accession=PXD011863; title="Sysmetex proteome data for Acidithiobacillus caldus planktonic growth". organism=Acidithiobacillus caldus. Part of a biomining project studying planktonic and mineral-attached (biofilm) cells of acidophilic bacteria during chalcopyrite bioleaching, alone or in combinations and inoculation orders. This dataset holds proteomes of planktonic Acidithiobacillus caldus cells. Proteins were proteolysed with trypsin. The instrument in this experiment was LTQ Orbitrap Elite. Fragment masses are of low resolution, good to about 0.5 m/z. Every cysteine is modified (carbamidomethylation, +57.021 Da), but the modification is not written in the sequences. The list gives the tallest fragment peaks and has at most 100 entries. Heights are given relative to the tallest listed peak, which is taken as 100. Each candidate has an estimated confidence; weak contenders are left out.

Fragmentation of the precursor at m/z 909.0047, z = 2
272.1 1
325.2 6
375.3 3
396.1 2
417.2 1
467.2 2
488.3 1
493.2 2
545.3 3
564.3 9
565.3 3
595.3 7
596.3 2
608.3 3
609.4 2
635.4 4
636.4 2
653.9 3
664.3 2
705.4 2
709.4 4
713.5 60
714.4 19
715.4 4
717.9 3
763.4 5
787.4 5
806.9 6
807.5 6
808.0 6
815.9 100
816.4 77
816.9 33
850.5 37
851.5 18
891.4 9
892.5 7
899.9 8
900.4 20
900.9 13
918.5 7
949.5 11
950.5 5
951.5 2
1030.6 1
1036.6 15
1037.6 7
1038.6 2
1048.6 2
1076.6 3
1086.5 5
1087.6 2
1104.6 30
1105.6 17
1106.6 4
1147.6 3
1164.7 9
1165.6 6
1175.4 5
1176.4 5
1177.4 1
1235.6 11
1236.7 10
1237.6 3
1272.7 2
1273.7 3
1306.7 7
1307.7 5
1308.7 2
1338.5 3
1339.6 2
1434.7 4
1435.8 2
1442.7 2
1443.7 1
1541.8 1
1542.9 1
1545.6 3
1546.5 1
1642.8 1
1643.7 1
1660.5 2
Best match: SVPVQAAQSVHPAGLVTR - 0.99
Molecular formula: C79H133N25O24; Precursor mass error: -0.4 ppm; Explained intensity: 61%; Backbone bonds with an ion: 13 of 17; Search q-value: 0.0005; Measured neutral mass: 1815.995 Da; Order not fixed by the main ion series: S1-V2, P3-V4, P12-A13, T17-R18
Explained peaks: y(16) 2+ (815.9), y(7) (713.5), y(8) (850.5), b(11) (1104.6), y(7) 13C (714.4), y(8) 13C (851.5), b(11) 13C (1105.6), y(10) (1036.6), precursor-NH3 2+ (900.9), y(12) (1235.6), y(9) (949.5), y(12) 13C (1236.7), b(6)-H2O (564.3), y(11) (1164.7), y(10) 13C (1037.6), y(13) (1306.7), y(11) 13C (1165.6), y(13) 13C (1307.7), b(8)-H2O (763.4), b(11)-H2O (1086.5), b(7)-H2O (635.4), y(14) (1434.7), y(5) (545.3), a(11) (1076.6), y(13) 2+ (653.9), y(14) 2+ (717.9), y(11)-NH3 (1147.6), y(3) (375.3), b(13) (1272.7), y(14) 13C (1435.8), b(15) (1442.7), b(5)-H2O (493.2), b(16) (1541.8), y(4) (488.3), b(15) 13C (1443.7), b(16) 13C (1542.9)